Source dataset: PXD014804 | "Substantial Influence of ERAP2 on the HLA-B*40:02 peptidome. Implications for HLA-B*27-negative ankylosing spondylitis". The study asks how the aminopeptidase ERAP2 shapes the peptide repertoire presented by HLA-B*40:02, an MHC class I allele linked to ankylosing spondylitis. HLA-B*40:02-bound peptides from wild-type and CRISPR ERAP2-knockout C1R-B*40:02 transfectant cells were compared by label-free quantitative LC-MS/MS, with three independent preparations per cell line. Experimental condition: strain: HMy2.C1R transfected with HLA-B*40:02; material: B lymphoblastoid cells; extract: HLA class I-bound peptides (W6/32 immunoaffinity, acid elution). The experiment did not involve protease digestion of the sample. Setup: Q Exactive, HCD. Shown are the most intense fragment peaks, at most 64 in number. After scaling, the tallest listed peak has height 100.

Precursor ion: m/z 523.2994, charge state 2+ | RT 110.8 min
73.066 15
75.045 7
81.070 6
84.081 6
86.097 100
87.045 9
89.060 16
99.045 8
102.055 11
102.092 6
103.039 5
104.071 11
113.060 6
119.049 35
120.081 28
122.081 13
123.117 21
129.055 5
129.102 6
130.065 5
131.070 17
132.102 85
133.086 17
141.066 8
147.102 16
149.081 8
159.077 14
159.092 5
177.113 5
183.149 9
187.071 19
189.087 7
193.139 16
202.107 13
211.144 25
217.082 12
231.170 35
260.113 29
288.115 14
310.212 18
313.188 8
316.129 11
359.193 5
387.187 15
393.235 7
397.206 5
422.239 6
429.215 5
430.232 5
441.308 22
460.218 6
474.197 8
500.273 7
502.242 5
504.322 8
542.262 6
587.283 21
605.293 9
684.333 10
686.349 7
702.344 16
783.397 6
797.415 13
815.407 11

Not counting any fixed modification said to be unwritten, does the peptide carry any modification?
No modification to report.

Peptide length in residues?
Residue count: 10.

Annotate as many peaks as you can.
86.097 = imm. L/I, 102.055 = imm. E, 120.081 = imm. F, 132.102 = y1, 159.077 = a2, 183.149 = int IP-CO, 187.071 = b2, 211.144 = int IP, 231.170 = y2, 310.212 = int PLV, 316.129 = b3-H2O, 441.308 = y4, 474.197 = b5-H2O, 587.283 = b6-H2O, 605.293 = b6, 684.333 = b7-H2O, 702.344 = b7, 797.415 = b8-H2O

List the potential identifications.
GEFGTIPLVL - confident

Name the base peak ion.
m/z 86.097 is imm. L/I: the immonium ion of leucine or isoleucine.

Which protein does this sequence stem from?
CCR4-NOT transcription complex subunit 6 (CNOT6, Q9ULM6), residues 400 to 409.